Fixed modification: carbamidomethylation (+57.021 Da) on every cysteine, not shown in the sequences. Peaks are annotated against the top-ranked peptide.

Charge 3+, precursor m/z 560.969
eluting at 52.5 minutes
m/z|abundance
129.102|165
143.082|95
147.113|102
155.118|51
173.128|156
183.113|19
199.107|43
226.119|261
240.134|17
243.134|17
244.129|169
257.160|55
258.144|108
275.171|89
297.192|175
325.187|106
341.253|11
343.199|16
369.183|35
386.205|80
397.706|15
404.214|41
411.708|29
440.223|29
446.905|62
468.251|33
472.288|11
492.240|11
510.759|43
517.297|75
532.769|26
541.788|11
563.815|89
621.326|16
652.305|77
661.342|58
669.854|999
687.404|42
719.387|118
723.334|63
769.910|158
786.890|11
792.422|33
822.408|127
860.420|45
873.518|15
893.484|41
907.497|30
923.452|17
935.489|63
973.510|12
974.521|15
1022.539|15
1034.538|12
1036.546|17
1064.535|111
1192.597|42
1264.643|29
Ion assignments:
ion	m/z
y1-H2O	129.102
b2	143.082
y1	147.113
b3-H2O	226.119
internal IE	243.134
b3	244.129
y2-H2O	257.160
y2-NH3	258.144
y2	275.171
b4-H2O	325.187
b4	343.199
y3-H2O	386.205
y3	404.214
internal PDRA	440.223
y4	517.297
y10²⁺	563.815
y11²⁺	621.326
internal PDRAPD	652.305
y12-NH3²⁺	661.342
y12²⁺	669.854
y6	687.404
y13²⁺	719.387
y14²⁺	769.910
Candidates, best first:
- AATVPDRAPDAVIEQK (prob. 0.99)
Formula: C72H121N21O25
Calculated mass: 1679.8842 Da
Explained intensity: 67%
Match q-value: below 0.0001
Protein: MaoC-like domain-containing protein (maoc-1, Q19058)
Protein positions: 156-171
Protein's organism: Caenorhabditis elegans
Order not shown by the fragments: R7-D10, A11-V12

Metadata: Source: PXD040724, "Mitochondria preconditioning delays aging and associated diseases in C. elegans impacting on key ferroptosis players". Biological source: Caenorhabditis elegans. About 4000 worms per sample lysed with a TissueLyser II, in-solution tryptic digestion, micro-SPE clean-up, LC-MS/MS on a Q Exactive. Sample conditions: material: whole worms; extract: tryptic digest of worm lysate. The peptides result from digestion with trypsin. Data were collected on Q Exactive.